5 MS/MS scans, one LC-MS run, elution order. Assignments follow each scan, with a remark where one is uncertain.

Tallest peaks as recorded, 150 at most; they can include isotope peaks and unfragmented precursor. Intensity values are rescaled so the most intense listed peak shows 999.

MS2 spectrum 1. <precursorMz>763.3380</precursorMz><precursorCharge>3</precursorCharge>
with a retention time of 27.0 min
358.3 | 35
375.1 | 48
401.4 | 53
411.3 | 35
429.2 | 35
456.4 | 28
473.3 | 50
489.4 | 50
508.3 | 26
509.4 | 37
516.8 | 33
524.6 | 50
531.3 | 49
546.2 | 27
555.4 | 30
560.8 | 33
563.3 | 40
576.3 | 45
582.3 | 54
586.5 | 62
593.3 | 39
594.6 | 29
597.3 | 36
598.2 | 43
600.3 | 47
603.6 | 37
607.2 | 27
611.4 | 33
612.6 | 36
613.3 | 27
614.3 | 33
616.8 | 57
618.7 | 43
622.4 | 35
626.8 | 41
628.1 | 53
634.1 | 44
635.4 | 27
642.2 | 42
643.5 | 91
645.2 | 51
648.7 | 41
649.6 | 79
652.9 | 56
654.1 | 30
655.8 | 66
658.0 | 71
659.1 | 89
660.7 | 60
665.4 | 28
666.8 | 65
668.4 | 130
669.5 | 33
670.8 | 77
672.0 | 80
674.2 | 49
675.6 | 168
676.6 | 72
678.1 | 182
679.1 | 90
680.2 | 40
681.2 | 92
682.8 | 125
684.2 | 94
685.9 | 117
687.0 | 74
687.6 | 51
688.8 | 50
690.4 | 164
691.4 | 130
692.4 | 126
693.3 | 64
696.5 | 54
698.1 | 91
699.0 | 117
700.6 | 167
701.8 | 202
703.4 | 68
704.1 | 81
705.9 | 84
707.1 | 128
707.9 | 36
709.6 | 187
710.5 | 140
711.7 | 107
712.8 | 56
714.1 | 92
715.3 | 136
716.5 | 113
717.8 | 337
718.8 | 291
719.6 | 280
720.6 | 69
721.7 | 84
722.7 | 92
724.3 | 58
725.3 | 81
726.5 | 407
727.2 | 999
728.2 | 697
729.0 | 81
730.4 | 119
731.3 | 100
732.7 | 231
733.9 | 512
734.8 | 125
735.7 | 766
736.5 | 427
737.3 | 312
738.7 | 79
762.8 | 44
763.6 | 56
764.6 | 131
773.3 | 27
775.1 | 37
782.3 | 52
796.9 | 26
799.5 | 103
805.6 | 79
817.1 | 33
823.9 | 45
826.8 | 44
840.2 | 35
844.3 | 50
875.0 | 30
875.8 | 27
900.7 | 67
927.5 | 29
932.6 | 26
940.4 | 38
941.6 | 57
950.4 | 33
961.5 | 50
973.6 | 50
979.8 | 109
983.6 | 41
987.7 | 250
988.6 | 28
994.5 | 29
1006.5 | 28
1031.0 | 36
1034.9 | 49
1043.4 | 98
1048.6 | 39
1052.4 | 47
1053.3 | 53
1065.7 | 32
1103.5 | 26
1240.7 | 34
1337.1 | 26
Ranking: none found

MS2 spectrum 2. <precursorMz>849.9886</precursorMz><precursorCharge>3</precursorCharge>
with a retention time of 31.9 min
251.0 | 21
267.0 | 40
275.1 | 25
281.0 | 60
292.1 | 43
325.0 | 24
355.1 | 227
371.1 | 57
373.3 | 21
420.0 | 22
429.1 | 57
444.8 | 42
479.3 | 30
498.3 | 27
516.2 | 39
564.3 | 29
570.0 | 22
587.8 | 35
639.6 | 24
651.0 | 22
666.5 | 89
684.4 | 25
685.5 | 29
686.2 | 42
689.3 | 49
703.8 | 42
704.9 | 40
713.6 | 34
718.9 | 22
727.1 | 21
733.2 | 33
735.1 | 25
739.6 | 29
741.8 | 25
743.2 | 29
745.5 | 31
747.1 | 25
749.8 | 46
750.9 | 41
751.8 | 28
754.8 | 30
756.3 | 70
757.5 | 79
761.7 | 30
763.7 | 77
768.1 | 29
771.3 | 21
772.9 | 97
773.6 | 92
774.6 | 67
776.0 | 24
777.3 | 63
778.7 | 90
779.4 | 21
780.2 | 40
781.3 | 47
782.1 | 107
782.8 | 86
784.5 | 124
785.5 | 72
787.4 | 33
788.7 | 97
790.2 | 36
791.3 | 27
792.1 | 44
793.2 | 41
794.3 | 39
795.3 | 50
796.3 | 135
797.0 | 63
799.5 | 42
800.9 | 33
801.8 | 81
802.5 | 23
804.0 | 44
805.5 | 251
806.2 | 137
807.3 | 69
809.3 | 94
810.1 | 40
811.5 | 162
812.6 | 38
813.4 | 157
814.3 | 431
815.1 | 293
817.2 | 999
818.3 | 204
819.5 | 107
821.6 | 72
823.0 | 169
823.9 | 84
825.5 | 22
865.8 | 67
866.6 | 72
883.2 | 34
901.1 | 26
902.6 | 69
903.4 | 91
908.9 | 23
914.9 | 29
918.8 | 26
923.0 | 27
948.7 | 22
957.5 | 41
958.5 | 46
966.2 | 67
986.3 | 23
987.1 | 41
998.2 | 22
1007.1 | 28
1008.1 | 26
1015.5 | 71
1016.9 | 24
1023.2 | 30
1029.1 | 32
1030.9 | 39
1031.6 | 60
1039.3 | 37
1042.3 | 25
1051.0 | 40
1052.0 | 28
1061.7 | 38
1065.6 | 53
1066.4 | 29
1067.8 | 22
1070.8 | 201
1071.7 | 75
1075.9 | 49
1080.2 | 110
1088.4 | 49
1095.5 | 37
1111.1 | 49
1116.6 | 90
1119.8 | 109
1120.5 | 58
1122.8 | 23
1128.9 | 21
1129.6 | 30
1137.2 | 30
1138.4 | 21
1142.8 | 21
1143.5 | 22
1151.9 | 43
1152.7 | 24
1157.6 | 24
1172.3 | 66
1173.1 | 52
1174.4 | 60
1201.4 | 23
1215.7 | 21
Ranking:
- Y(+79.97)QEDSDPERS(+79.97)DYEEQQLQK at M+1 50%
- Y(+79.97)QEDSDPERSDY(+79.97)EEQQLQK at M+1 10%
- Y(+79.97)QEDS(+79.97)DPERSDYEEQQLQK at M+1 10%
- YQEDS(+79.97)DPERSDY(+79.97)EEQQLQK at M+1 10%
Peak labels for the leading candidate: 773.6 y6, 902.6 y7, 1065.6 y8, 355.1 b2-NH3, 814.3 b12-H2O 2+, 903.4 b14-H3PO4 2+, 1080.2 b16 2+ or y17-NH3 2+, 1066.4 y8 13C

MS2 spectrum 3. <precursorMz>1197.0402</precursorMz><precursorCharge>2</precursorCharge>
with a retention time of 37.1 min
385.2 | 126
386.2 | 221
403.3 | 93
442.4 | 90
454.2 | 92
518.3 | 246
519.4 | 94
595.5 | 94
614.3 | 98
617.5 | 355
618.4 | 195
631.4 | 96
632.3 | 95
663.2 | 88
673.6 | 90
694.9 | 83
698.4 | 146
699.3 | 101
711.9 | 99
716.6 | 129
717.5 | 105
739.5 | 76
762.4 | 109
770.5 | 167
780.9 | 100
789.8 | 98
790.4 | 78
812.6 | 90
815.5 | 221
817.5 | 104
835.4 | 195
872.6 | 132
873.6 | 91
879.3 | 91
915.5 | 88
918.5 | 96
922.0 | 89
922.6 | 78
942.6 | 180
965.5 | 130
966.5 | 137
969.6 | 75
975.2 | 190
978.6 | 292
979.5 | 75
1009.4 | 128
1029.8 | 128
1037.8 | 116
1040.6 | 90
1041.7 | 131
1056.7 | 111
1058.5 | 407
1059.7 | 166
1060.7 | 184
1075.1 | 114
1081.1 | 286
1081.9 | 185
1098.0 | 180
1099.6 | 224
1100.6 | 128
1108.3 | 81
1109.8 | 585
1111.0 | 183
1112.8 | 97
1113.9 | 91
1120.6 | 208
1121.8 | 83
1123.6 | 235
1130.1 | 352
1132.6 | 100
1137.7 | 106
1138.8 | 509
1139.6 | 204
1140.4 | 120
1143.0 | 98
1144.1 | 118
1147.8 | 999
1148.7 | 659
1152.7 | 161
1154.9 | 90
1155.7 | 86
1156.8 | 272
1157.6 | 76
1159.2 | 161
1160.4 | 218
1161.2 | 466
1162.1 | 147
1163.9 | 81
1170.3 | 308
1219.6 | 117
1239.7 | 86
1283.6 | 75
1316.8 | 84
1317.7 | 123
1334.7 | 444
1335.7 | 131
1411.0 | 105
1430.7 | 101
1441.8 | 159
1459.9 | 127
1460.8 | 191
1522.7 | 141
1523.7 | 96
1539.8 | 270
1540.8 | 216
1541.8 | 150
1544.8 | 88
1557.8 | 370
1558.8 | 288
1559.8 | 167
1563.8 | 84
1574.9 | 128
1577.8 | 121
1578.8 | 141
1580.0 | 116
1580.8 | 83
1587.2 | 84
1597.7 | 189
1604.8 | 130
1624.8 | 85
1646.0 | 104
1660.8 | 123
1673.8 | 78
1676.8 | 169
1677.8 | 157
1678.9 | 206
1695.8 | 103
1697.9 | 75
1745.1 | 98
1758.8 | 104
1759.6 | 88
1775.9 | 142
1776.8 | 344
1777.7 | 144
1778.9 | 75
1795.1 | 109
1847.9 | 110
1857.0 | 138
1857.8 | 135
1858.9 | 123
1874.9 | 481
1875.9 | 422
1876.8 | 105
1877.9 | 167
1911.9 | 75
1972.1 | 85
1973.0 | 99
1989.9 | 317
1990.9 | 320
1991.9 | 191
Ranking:
- SSGSGSSVADERVDY(+79.97)VVVDQQK at M+1 99%
Elemental formula: C95H155N28O42P
Bond coverage: 14 of 21
Peak labels: 403.3 y3, 518.3 y4, 617.5 y5, 716.6 y6, 815.5 y7, 1058.5 y8, 1557.8 y12, 872.6 y14 2+, 965.5 y16 2+, 1037.8 y18 2+, 1081.1 y19 2+, 1109.8 y20 2+, 835.4 b10, 1120.6 b12, 1219.6 b13, 1334.7 b14, 1676.8 b16, 1775.9 b17, 1874.9 b18, 1989.9 b19, 386.2 y3-NH3, 698.4 y6-H2O, 1539.8 y12-H2O, 1911.9 y16-H2O, 631.4 b8-H2O, 1758.8 b17-NH3, 519.4 y4 13C, 1059.7 y8 13C, 1121.8 b12 13C, 1335.7 b14 13C, 1558.8 y12 13C, 1677.8 b16 13C, 1759.6 b17-NH3 13C, 1875.9 b18 13C, 1990.9 b19 13C

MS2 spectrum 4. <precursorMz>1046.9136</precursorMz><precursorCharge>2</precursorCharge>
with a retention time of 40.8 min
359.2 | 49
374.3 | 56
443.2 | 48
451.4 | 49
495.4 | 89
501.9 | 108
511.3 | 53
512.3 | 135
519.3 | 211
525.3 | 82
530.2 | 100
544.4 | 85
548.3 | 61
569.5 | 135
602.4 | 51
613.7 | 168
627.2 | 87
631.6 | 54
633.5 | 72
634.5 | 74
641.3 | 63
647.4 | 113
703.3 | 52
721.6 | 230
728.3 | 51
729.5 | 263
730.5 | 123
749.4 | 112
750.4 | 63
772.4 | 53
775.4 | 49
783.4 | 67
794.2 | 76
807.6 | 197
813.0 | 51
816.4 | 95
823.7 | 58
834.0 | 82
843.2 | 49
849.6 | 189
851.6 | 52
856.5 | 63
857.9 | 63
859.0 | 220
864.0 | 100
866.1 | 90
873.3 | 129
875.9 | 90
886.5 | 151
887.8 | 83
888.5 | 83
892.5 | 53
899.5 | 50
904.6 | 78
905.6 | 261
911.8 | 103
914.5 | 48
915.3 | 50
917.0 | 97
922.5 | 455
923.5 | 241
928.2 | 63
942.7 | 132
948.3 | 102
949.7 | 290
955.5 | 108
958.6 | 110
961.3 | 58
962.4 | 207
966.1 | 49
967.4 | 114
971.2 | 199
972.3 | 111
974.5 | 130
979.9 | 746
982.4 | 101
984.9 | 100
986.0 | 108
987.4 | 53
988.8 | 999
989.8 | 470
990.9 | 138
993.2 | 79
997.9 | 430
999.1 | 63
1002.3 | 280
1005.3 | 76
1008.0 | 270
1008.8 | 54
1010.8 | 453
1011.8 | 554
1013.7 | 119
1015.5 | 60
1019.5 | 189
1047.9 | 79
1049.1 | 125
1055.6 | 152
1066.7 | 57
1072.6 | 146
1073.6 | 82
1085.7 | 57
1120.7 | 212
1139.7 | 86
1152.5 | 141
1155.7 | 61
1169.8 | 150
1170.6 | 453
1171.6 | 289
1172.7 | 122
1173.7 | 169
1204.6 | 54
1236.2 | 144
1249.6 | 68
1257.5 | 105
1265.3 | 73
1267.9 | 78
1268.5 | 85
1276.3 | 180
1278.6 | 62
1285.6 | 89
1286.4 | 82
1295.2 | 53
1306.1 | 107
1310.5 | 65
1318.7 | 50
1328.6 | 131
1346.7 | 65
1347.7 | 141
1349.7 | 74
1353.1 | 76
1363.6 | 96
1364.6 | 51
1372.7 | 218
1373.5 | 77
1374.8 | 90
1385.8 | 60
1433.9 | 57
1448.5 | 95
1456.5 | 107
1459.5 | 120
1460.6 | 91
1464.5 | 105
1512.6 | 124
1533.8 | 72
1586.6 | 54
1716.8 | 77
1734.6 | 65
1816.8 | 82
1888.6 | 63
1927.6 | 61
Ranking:
- FLEENSSDPTY(+79.97)TSS(+79.97)LGGK at M+1 45%
- FLEENSSDPTY(+79.97)TS(+79.97)SLGGK at M+1 40%
- FLEENSSDPTY(+79.97)T(+79.97)SSLGGK at M+1 10%
Peak labels for the leading candidate: 374.3 y4, 729.5 y7, 1073.6 y9, 1170.6 y10, 1285.6 y11, 1372.7 y12, 519.3 b4, 633.5 b5, 807.6 b7, 922.5 b8, 1019.5 b9, 1120.7 b10, 1363.6 b11, 443.2 y5-H3PO4, 631.6 y7-H3PO4, 955.5 y8-NH3, 1072.6 y10-H3PO4, 1268.5 y11-NH3, 904.6 b8-H2O, 1346.7 b11-NH3, 1533.8 b13-H2O, 997.9 parent-H3PO4 2+, 730.5 y7 13C, 923.5 b8 13C, 1171.6 y10 13C, 1286.4 y11 13C, 1364.6 b11 13C, 1373.5 y12 13C

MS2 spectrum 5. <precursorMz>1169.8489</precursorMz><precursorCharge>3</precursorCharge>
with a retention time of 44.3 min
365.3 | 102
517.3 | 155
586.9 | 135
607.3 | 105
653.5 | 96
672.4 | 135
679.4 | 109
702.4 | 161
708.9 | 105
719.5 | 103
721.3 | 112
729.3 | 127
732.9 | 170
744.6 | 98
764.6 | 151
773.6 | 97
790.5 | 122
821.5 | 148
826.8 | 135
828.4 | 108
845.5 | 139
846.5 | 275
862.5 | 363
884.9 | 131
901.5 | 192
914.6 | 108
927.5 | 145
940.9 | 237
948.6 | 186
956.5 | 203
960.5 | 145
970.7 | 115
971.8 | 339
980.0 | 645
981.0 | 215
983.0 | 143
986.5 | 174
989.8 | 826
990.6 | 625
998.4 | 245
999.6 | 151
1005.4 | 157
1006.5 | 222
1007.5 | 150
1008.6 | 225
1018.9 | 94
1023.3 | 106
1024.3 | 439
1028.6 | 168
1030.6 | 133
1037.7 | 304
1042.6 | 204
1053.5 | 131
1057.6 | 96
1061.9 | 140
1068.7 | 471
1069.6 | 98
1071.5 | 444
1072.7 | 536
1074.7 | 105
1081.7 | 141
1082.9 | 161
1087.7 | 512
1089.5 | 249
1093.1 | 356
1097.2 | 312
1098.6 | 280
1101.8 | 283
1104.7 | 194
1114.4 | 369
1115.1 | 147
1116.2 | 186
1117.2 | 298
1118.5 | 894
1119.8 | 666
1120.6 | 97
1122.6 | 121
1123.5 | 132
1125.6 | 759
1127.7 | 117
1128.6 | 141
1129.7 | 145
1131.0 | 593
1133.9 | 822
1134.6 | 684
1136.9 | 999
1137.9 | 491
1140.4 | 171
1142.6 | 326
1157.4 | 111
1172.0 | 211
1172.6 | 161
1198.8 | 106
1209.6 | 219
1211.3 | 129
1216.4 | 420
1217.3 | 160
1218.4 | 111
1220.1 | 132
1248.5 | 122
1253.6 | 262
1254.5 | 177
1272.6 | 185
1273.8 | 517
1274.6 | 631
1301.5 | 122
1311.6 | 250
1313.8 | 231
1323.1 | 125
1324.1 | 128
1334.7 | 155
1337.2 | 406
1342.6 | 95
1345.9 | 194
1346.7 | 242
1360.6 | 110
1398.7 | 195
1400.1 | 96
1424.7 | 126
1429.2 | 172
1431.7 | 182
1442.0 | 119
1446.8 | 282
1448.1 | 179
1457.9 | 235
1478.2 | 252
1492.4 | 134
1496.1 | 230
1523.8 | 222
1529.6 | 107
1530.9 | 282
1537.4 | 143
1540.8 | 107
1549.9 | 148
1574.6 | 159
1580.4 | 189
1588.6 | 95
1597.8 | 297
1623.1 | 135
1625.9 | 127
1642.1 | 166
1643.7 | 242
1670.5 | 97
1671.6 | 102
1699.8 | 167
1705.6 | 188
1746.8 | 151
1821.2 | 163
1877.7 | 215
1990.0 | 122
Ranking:
- VEEAS(+79.97)PPAVQQPTDPAS(+79.97)PTVATTPEPVGSDAGDK at M+2 70%
- VEEAS(+79.97)PPAVQQPT(+79.97)DPASPTVATTPEPVGSDAGDK at M+2 20%
Peak labels for the leading candidate: 845.5 y9, 1071.5 y11, 1172.6 y12, 586.9 y12 2+, 821.5 y17 2+, 1097.2 y22 2+, 1273.8 y25 2+, 1323.1 y26 2+, 1574.6 y31 2+, 960.5 b9, 1216.4 b11, 1529.6 b14, 1081.7 b20 2+, 1117.2 b21 2+, 1429.2 b27 2+, 1457.9 b28 2+, 956.5 y10-H2O, 1053.5 y11-H2O, 862.5 b9-H3PO4, 1431.7 b14-H3PO4, 983.0 b19-H3PO4 2+, 1072.7 b20-H2O 2+, 1118.5 b11-H3PO4 or b22-H3PO4 2+, 1136.9 parent-H3PO4 3+, 1217.3 b11 13C

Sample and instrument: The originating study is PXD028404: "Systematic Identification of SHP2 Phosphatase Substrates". Origin (species): Homo sapiens. The study identifies direct substrates of the tyrosine phosphatase SHP2 (PTPN11) by combining three phosphoproteomic experiments in SHP2-knockout HEK293 cells re-expressing wild-type or substrate-trapping (C459S/D425A) SHP2 after EGF stimulation. The experiments are pull-down of the trapping mutant complex, global phosphotyrosine profiling, and an in vitro dephosphorylation assay of vanadate-released trapped substrates. DOK1 pull-downs were used for validation. EGF-stimulated HEK293 cells; tryptic digestion; phosphopeptides enriched by PolyMAC after immunoprecipitation, or by PT66 pY antibody plus PolyMAC for global analysis; LC-MS/MS on LTQ Orbitrap Velos; Proteome Discoverer 2.2. Protease used: trypsin. These are CID spectra acquired on LTQ Orbitrap Velos. Expect fragment mass errors of up to 0.5 m/z.